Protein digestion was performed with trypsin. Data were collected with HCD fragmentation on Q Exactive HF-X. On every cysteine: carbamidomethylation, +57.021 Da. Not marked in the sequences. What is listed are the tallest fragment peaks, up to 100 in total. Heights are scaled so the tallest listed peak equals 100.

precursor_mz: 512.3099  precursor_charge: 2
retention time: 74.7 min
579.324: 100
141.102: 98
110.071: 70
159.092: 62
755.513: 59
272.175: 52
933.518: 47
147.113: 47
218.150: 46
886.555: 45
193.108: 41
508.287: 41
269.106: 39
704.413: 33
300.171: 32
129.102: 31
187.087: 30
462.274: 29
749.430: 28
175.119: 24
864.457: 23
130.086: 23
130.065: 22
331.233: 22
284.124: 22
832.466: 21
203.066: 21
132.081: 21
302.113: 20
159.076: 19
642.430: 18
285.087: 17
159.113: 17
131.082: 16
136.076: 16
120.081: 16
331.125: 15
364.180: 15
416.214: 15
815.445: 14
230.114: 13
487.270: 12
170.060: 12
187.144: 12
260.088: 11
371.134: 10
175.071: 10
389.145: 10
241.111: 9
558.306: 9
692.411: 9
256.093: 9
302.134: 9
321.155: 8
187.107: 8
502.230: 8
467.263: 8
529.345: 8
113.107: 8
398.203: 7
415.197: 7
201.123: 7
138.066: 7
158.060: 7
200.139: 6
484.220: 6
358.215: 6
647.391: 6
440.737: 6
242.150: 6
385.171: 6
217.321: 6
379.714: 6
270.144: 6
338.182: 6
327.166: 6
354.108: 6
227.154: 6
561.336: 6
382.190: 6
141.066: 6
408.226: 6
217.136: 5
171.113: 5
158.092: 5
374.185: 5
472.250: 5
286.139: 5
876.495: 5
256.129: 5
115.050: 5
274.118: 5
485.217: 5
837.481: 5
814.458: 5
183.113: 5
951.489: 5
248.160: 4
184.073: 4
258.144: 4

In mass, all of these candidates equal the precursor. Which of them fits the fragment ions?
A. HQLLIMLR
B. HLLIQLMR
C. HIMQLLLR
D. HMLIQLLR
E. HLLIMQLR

Result: D, HMLIQLLR. Matched ions (b and y): 2 for A, 2 for B, 4 for C, 7 for D and 2 for E.

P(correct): 99%
Peaks accounted for:
| m/z | ion |
|---|---|
| 175.119 | y1 |
| 529.345 | y4 |
| 642.430 | y5 |
| 755.513 | y6 |
| 886.555 | y7 |
| 269.106 | b2 |
| 382.190 | b3 |
| 158.092 | y1-NH3 |
| 364.180 | b3-H2O |
| 832.466 | b7-NH3 |
| 241.111 | a2 |
| 110.071 | imm(H) |